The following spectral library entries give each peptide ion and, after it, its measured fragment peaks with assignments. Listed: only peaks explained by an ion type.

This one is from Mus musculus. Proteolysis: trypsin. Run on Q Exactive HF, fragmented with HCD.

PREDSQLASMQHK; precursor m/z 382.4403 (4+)
(101.071,386) [Imm-Q]
(102.055,339) [Imm-E]
(104.053,114) [Imm-M]
(110.071,861) [Imm-H]
(129.102,999) [y1-H2O]
(130.087,861) [y1-NH3]
(147.113,841) [y1]
(249.619,267) [b4 2+]
(254.162,107) [b2]
(266.162,241) [y2-H2O]
(284.170,505) [y2]
(293.138,207) [b5 2+]
(315.656,300) [y5 2+]
(348.159,248) [b6-H2O 2+]
(351.173,274) [y6 2+]
(357.166,316) [b6 2+]
(394.222,107) [y3-H2O]
(395.207,220) [y3-NH3]
(498.231,416) [b4]
(543.275,205) [y4]
(567.252,96) [b5-H2O]
(585.267,247) [b5]
(630.303,565) [y5]
(685.328,115) [a6]
(701.345,222) [y6]
(713.320,451) [b6]
Match confidence: 0.99

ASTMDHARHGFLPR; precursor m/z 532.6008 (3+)
(104.053,77) [Imm-M]
(110.072,211) [Imm-H]
(120.081,136) [Imm-F]
(131.082,265) [a2]
(159.077,177) [b2]
(161.092,48) [internal ST-CO]
(175.119,102) [y1]
(189.087,65) [internal ST]
(242.113,192) [b3-H2O]
(255.145,110) [y2-NH3]
(272.171,65) [y2]
(363.705,67) [y6 2+]
(441.757,75) [y7 2+]
(446.228,150) [y11 3+]
(477.277,259) [y8 2+]
(479.910,291) [y12 3+]
(508.921,271) [y13 3+]
(526.598,81) [precursor-H2O 3+]
(537.292,90) [y9-NH3 2+]
(545.805,999) [y9 2+]
(589.348,156) [y5]
(594.807,102) [y10-NH3 2+]
(603.319,634) [y10 2+]
(659.836,51) [y11-H2O 2+]
(660.331,82) [y11-NH3 2+]
(668.839,731) [y11 2+]
(710.359,76) [y12-H2O 2+]
(710.851,114) [y12-NH3 2+]
(719.364,638) [y12 2+]
(726.406,132) [y6]
(753.879,67) [y13-H2O 2+]
(754.370,52) [y13-NH3 2+]
(762.880,361) [y13 2+]
Match confidence: 0.99

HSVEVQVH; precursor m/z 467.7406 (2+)
(101.071,52) [Imm-Q]
(102.056,22) [Imm-E]
(110.072,999) [Imm-H]
(138.066,18) [y1-H2O]
(156.077,654) [y1]
(197.103,42) [a2]
(225.098,180) [b2]
(228.134,21) [internal VQ]
(237.136,19) [y2-H2O]
(255.146,138) [y2]
(316.151,22) [internal SVE]
(324.167,24) [b3]
(453.212,55) [b4]
(456.243,41) [internal VEVQ]
(458.736,159) [precursor-H2O 2+]
(482.272,21) [y4]
(534.268,19) [b5-H2O]
(552.279,108) [b5]
(662.329,55) [b6-H2O]
(680.336,123) [b6]
(710.381,60) [y6]
(751.408,18) [a7]
(761.390,49) [b7-H2O]
(779.400,79) [b7]
(797.415,97) [y7]
Match confidence: 0.99

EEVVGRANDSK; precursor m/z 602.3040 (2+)
(102.055,133) [a1]
(129.102,516) [y1-H2O]
(130.086,272) [y1-NH3]
(147.113,464) [y1]
(216.135,139) [y2-H2O]
(231.098,300) [a2]
(234.145,999) [y2]
(241.082,172) [b2-H2O]
(259.093,620) [b2]
(340.150,143) [b3-H2O]
(358.161,187) [b3]
(473.259,250) [y9 2+]
(537.781,150) [y10 2+]
(593.297,789) [precursor-H2O 2+]
(747.376,465) [y7]
(829.419,117) [y8-NH3]
(846.444,585) [y8]
(945.514,346) [y9]
(952.450,340) [b9-H2O]
(970.459,994) [b9]
(1057.493,180) [b10]
Match confidence: 0.99

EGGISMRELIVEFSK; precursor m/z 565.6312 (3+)
(102.055,440) [a1]
(120.081,626) [Imm-F]
(129.102,372) [y1-H2O]
(130.087,247) [y1-NH3]
(147.113,498) [y1]
(169.061,98) [b2-H2O]
(173.129,56) [internal IS-CO]
(201.123,182) [internal IS]
(229.119,165) [internal VE]
(234.146,267) [y2]
(381.213,314) [y3]
(426.200,181) [b5-H2O]
(504.225,89) [internal SMRE]
(510.258,227) [y4]
(609.324,431) [y5]
(626.340,134) [y10 2+]
(660.851,114) [y11-H2O 2+]
(669.859,999) [y11 2+]
(722.404,161) [y6]
(783.424,110) [y14 2+]
(842.381,310) [b8-H2O]
(955.460,221) [b9-H2O]
(1068.547,51) [b10-H2O]
Match confidence: 0.99